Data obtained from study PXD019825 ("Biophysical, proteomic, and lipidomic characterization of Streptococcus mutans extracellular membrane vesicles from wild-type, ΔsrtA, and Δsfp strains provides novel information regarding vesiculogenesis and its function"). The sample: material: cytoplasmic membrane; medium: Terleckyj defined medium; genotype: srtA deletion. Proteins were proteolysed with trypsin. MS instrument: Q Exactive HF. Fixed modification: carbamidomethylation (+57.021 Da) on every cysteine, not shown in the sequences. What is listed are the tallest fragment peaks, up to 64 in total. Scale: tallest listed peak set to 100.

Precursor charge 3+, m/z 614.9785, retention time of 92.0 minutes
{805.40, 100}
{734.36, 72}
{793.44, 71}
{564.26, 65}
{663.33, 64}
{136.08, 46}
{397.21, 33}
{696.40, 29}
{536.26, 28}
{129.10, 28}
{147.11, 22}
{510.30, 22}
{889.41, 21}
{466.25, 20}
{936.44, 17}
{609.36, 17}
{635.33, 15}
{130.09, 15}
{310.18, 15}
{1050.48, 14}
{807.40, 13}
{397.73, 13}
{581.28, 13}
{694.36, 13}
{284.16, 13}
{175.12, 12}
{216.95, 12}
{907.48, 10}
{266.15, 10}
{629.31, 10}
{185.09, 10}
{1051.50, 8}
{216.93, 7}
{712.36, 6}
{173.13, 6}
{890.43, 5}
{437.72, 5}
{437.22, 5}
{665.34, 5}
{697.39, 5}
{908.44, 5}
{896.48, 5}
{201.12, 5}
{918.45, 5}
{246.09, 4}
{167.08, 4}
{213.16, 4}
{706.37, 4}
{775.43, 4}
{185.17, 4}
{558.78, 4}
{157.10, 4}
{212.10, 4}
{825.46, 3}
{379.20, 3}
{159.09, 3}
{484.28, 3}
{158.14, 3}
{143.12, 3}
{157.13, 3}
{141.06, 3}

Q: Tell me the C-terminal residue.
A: Lysine [K].

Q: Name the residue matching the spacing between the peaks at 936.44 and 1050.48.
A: The spacing of 114.04 matches asparagine (N), whose residue mass is 114.04.

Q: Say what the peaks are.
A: 147.11 y1 +K | 310.18 y2 +Y | 397.21 y3 +S | 510.30 y4 +L | 609.36 y5 +V | 696.40 y6 +S | 793.44 y7 +P | 907.48 y8 +N | 564.26 b5 | 663.33 b6 +V | 734.36 b7 +A | 805.40 b8 +A | 936.44 b9 +M | 1050.48 b10 +N | 129.10 y1-H2O | 130.09 y1-NH3 | 379.20 y3-H2O | 775.43 y7-H2O | 536.26 a5 | 635.33 a6 | 706.37 a7 | 157.10 internal PS-CO | 167.08 internal PS-H2O | 173.13 internal LS-CO | 185.09 internal PS | 185.17 internal VL-CO | 201.12 internal LS | 212.10 internal NP | 213.16 internal VL | 246.09 internal MN | 266.15 internal PSV-H2O | 284.16 internal PSV | 136.08 imm. Y

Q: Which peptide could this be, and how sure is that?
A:
1. (pyro)-QLAMHVAAMNPSVLSYK (firm, 99%)

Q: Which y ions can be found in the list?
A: y1, y2, y3, y4, y5, y6, y7 and y8.

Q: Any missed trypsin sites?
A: No.

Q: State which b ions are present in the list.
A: b5, b6, b7, b8, b9 and b10.

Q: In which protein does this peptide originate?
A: Elongation factor Ts (tsf, Q8DS12), residues 181 to 197.